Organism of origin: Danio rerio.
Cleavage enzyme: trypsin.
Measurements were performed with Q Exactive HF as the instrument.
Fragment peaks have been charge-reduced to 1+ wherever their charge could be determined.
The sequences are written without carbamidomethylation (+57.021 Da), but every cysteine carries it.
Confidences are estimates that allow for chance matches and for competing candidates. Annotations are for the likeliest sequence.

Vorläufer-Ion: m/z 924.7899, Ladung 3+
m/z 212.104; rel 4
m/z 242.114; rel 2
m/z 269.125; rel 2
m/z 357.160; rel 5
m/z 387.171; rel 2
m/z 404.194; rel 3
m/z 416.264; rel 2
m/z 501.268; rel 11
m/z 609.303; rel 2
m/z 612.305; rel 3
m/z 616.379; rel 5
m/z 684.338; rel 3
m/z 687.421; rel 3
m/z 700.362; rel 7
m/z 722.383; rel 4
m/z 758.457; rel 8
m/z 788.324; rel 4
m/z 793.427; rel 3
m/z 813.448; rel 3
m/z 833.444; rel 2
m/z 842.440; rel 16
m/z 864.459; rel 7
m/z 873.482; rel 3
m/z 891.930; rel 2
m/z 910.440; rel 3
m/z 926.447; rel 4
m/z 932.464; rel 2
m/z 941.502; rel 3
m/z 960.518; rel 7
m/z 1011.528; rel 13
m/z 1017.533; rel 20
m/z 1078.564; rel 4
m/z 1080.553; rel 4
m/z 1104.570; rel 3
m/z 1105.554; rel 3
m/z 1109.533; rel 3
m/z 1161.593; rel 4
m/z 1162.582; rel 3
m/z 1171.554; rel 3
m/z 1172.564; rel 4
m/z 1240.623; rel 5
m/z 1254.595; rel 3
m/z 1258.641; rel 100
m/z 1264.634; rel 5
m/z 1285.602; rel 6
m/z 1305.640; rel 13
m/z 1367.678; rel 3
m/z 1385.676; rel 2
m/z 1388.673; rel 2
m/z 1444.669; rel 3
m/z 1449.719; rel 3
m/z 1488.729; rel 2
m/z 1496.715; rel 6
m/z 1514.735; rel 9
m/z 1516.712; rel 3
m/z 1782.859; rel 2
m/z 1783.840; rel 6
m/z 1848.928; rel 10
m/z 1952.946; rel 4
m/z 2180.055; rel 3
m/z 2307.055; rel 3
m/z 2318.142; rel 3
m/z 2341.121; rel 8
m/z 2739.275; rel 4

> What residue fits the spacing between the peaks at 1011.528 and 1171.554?
The step is 160.026; cysteine (C) with carbamidomethylation has residue mass 160.031 and matches it.

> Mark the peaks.
PGS internal 242.11, y3+ 416.26, b6+ 609.30, y5+ 616.38, b13-H2O++ 684.34, y6+ 687.42, b7+ 722.38, y7+ 758.46, b8+ 793.43, b9+ 864.46, y8+ 873.48, y9+ 960.52, b10+ 1011.53, y10+ 1017.53, y11+ 1104.57, y12+ 1161.59, b11+ 1171.55, y13-H2O+ 1240.62, y13+ 1258.64, b13-H2O+ 1367.68, b13+ 1385.68, y15+ 1488.73, b14-H2O+ 1496.72, b14+ 1514.74

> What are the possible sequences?
LATGEHIAAFCLTEPGSGSDAASIQLR
P(correct): 99%
Alternatives: none close

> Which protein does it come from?
Complex I assembly factor ACAD9, mitochondrial (acad9, Q1ED16), residues 179 to 205.